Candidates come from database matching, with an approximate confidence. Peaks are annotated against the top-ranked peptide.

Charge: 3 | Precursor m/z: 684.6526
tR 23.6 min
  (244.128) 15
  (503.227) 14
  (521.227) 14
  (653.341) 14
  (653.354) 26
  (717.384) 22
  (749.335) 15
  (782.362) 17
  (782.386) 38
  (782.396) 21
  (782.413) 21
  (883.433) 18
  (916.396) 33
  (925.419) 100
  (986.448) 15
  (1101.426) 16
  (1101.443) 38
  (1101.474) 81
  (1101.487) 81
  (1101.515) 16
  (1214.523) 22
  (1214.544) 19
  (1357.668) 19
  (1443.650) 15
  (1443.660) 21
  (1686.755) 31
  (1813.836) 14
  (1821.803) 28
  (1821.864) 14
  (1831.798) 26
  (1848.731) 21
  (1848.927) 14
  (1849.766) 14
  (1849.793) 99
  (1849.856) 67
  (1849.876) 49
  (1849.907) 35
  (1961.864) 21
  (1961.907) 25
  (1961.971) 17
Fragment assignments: {"b15++": 925.419, "b15": 1849.793, "b9": 1101.474, "y15": 1849.856, "b6": 782.386, "b15-H2O++": 916.396, "b14": 1686.755, "b15-H2O": 1831.798, "b10": 1214.544, "b7": 883.433, "b8": 986.448, "internal DK": 244.128, "b5": 653.341}
Proposed sequence: TTRFFETCDLDNDKYIA
Probability: 99%
Modifications: none; Formula: C90H134N22O31S; Theoretical neutral mass: 2050.9306 Da; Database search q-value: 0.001; From protein: SPARC (SPARC, P09486); Protein positions: 266-282; Organism: Homo sapiens; Observed mass: 2050.936 Da; Stretches of unproven order: R3-F5, D11-K14, I16-A17

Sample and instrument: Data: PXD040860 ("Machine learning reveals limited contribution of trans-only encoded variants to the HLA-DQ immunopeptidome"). Source species: Homo sapiens. Sample preparation did not include digestion with a protease. Instrument: TripleTOF 5600.